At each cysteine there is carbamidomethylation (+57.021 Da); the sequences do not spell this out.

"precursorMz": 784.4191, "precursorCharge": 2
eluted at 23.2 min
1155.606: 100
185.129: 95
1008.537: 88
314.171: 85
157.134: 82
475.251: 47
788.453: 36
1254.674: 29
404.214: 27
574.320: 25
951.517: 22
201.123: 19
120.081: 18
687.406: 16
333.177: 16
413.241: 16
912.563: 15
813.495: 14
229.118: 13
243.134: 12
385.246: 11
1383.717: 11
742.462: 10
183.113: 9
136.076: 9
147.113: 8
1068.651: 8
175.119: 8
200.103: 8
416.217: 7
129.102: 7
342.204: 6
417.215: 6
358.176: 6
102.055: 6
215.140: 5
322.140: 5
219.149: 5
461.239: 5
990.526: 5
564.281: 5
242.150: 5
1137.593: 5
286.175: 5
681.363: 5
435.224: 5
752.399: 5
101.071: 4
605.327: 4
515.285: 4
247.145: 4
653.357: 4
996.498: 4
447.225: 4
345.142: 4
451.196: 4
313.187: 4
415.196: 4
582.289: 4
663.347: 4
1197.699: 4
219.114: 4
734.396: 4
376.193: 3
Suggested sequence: ALEVFGYTLVAAGEK - 99%
Elemental formula: C73H114N16O22
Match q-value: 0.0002
Observed mass: 1566.824 Da
Residues whose order the peaks leave open: A1-L2, G13-E14
Ions assigned:
- 102.055: immonium E
- 120.081: immonium F
- 129.102: y1-H2O
- 136.076: immonium Y
- 147.113: y1
- 157.134: a2
- 185.129: b2
- 200.103: internal AAG
- 201.123: internal EV-CO
- 215.140: internal TL
- 219.149: internal VF-CO
- 229.118: internal EV
- 242.150: internal VAA
- 243.134: internal LE
- 247.145: internal VF
- 286.175: a3
- 314.171: b3
- 322.140: internal GYT
- 333.177: y3
- 342.204: internal LEV
- 385.246: a4
- 404.214: y4
- 413.241: b4
- 435.224: internal GYTL
- 475.251: y5
- 574.320: y6
- 687.406: y7
- 788.453: y8
- 951.517: y9
- 990.526: y10-H2O
- 1008.537: y10
- 1137.593: y11-H2O
- 1155.606: y11
- 1254.674: y12
- 1383.717: y13

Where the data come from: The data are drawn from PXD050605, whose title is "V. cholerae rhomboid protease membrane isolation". Material from Vibrio cholerae O1 biovar El Tor str. N16961 was analysed. Membrane fractions of Vibrio cholerae wild type, a glpG deletion mutant and an rssP insertion mutant were compared by label-free proteomics. The aim was to find proteins that need the rhomboid proteases GlpG or RssP for membrane localization. Conditions of this sample: strain: N16961; material: membrane fraction; fraction: gel band 10. Digestion: trypsin. Data were collected on Orbitrap Fusion Lumos.